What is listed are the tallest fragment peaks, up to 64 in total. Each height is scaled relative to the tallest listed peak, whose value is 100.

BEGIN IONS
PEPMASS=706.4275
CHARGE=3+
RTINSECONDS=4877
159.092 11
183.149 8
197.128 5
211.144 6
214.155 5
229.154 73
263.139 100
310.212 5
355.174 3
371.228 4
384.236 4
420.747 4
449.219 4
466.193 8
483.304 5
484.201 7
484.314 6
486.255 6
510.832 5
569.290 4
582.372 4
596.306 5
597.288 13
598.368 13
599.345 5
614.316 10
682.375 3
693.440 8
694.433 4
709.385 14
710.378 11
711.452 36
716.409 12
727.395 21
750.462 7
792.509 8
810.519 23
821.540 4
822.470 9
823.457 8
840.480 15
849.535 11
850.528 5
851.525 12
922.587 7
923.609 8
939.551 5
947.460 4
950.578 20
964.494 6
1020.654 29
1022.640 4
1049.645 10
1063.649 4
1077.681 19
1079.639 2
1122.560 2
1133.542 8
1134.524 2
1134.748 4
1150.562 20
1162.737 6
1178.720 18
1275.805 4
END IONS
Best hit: QLDSGLLLVTGPLVINRVPL
Match confidence: near certain, 99%
Other contenders: -
Mods: none
Chemical formula: C97H169N25O27
Error: -0.6 ppm
Explained intensity: 54%
Bonds covered: 11 of 19
Source protein: Large ribosomal subunit protein eL6 (Rpl6, P47911)
Position in protein: 175-194
Taxon: Mus musculus
Termini: one end was not made by the enzyme
Fragment annotation: 197.128 internal VP; 211.144 y2-18; 214.155 a2; 229.154 y2; 310.212 y3-18; 371.228 internal SGLL; 384.236 internal INR; 483.304 internal VINR; 484.201 b5-17; 510.832 y9(2+); 596.306 b6-18; 597.288 b6-17; 598.368 y5; 614.316 b6; 693.440 internal PLVINR; 694.433 y6-17; 709.385 b7-18; 710.378 b7-17; 711.452 y6; 727.395 b7; 810.519 y7; 822.470 b8-18; 823.457 b8-17; 840.480 b8; 923.609 y8; 939.551 b9; 1020.654 y9; 1077.681 y10; 1178.720 y11

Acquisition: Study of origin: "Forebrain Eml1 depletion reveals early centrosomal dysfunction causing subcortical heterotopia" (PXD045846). The sample under study is from Mus musculus. Sample details: strain: Neuro2A; material: cells; genotype: BioID-EML1 wild type; treatment: biotin; dose: 0.05 mM; extract: streptavidin pull-down of biotinylated proteins. The peptides result from digestion with trypsin. The instrument in this experiment was Q Exactive; ions were fragmented by HCD.